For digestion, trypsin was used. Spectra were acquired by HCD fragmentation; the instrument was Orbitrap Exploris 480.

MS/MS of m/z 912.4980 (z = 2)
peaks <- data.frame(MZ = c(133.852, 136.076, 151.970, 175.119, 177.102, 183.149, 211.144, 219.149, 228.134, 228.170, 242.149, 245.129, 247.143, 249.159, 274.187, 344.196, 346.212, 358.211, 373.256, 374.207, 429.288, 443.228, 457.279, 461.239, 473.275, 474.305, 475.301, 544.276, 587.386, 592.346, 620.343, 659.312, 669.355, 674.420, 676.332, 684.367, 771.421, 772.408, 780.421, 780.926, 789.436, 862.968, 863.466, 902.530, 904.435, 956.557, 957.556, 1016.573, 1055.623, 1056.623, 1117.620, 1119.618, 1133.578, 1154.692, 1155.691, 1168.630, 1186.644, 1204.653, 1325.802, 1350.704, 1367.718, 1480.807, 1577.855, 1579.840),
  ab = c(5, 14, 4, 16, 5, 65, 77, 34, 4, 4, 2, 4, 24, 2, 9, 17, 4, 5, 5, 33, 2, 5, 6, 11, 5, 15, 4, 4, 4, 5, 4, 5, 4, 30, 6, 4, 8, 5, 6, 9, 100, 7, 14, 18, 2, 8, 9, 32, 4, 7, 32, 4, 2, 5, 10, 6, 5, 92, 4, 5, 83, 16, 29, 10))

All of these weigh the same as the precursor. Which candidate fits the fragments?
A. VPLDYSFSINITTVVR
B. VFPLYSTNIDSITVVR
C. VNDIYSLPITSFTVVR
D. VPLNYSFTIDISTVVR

VFPLYSTNIDSITVVR, labeled B.

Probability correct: 99%
Explained peaks: y1 = 175.119, y2 = 274.187, y3 = 373.256, y4 = 474.305, y5 = 587.386, y6 = 674.420, y8 = 902.530, y9 = 1016.573, y10 = 1117.620, y11 = 1204.653, y12 = 1367.718, y12++ = 684.367, y13 = 1480.807, y14 = 1577.855, y15++ = 862.968, b2 = 247.143, b3 = 344.196, b4 = 457.279, b5 = 620.343, b12 = 1350.704, y11-H2O = 1186.644, y14-H2O++ = 780.421, a2 = 219.149, a4 = 429.288, a5 = 592.346, internal PL-CO = 183.149, internal PL = 211.144, internal NI = 228.134, internal FP = 245.129, internal FPL = 358.211, internal PLY = 374.207, internal PLYS = 461.239, internal PLYSTN = 676.332, imm. Y = 136.076, y14-H2O++ M+1 = 780.926, y15++ M+1 = 863.466